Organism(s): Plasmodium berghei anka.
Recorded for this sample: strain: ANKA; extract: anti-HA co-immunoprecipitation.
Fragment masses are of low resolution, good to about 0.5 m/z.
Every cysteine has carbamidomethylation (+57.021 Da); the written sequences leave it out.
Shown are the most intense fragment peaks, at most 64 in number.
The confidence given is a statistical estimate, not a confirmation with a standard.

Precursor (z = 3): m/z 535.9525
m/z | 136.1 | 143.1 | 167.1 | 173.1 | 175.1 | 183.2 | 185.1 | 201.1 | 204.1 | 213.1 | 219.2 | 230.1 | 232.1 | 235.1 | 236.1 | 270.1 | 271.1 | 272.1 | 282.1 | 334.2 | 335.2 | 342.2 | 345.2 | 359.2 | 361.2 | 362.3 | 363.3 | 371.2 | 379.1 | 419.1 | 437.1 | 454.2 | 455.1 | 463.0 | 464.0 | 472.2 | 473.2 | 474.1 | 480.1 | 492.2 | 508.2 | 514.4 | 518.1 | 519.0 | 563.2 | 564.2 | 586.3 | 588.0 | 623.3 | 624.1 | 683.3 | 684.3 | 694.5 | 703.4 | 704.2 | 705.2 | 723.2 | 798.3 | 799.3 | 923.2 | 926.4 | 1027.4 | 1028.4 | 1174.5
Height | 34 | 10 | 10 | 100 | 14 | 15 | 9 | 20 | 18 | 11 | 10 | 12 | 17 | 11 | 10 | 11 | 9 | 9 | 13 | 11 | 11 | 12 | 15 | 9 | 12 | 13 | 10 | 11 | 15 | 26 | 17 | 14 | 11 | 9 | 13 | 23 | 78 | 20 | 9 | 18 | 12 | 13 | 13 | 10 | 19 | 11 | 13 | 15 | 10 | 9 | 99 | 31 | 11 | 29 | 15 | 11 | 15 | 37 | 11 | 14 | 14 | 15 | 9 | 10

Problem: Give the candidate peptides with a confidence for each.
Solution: SLCAFTKDPIGIQR - 99%

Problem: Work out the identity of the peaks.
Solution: 173.1: a2, 175.1: y1, 201.1: b2, 342.2: y6²⁺, 361.2: b3, 464.0: y8²⁺, 473.2: y4, 474.1: y4 iso1, 514.4: y9²⁺, 586.3: y5, 588.0: y10²⁺, 623.3: y11²⁺, 683.3: y6, 684.3: y6 iso1, 703.4: y12²⁺, 798.3: y7, 799.3: y7 iso1, 923.2: b8, 926.4: y8, 1027.4: y9, 1028.4: y9 iso1, 1174.5: y10

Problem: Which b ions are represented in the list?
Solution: b2, b3 and b8.

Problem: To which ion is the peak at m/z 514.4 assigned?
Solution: m/z 514.4: y9²⁺, the last 9 residues (TKDPIGIQR), charge 2+.

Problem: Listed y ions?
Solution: y1, y4, y5, y6, y7, y8, y9, y10, y11 and y12.